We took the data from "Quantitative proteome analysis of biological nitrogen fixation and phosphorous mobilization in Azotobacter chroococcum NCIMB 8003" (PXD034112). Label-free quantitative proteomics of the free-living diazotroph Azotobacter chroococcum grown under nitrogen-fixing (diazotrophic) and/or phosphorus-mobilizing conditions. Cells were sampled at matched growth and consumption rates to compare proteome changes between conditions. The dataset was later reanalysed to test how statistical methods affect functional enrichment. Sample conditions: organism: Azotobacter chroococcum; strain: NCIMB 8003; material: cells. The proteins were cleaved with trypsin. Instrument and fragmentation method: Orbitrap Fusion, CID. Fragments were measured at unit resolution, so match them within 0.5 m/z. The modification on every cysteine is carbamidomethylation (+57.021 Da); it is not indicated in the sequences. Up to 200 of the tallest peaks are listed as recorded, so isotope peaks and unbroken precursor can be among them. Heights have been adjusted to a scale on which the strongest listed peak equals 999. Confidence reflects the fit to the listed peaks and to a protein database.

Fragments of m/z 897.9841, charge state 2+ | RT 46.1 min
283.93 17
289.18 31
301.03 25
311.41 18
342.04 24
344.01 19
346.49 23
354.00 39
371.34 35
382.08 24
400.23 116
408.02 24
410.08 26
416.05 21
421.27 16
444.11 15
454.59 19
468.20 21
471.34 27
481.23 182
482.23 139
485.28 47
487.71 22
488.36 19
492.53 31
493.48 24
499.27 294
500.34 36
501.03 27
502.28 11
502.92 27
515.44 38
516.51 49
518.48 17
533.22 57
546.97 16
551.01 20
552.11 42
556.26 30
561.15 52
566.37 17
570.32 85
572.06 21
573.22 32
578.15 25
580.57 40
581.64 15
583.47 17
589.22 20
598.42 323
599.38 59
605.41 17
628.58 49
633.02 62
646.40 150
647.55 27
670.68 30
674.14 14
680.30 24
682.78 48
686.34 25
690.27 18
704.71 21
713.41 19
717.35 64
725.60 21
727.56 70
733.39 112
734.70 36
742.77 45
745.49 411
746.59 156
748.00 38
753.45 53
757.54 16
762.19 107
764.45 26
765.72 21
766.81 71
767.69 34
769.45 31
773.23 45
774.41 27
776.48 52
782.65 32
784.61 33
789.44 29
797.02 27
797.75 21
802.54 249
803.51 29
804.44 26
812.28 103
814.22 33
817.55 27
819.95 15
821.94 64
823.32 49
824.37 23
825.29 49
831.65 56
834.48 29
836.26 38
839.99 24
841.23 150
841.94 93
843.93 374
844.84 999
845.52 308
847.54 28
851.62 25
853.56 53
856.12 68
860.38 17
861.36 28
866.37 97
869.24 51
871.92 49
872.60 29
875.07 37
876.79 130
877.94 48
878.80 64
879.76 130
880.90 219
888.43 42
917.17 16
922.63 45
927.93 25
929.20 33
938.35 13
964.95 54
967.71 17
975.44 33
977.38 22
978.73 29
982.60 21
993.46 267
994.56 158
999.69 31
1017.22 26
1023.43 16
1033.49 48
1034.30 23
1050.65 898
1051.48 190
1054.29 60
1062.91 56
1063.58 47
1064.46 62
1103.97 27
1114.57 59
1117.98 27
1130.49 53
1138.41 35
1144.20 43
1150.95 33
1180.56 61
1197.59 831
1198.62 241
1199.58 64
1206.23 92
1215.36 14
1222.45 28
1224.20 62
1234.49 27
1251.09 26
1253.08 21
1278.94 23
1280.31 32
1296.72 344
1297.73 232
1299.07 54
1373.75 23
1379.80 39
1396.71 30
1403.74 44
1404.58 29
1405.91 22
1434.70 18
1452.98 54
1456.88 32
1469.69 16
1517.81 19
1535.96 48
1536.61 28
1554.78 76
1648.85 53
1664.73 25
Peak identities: 646.40 = y6, 733.39 = y7 +S, 993.46 = y9 +PY, 1050.65 = y10 +G, 1197.59 = y11 +F, 1296.72 = y12 +V, 400.23 = b4, 499.27 = b5 +V, 598.42 = b6 +V, 745.49 = b7 +F, 802.54 = b8 +G, 1434.70 = b14, 1648.85 = b16 +TI, 481.23 = b5-H2O, 1517.81 = b15-H2O, 471.34 = a5, 570.32 = a6, 500.34 = b5 isotope, 647.55 = y6 isotope, 746.59 = b7 isotope, 803.51 = b8 isotope, 994.56 = y9 isotope, 1051.48 = y10 isotope, 1198.62 = y11 isotope, 1297.73 = y12 isotope
Sequence: VGDKVVFGPYSGNNTIK, 99%
Monoisotopic mass: 1793.9312 Da | Intensity explained: 40% | Cleavages seen: 9 of 16 | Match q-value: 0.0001 | Measured neutral mass: 1793.954 Da | Residues the ladder does not order: V1-K4, P9-Y10, G12-N14, T15-I16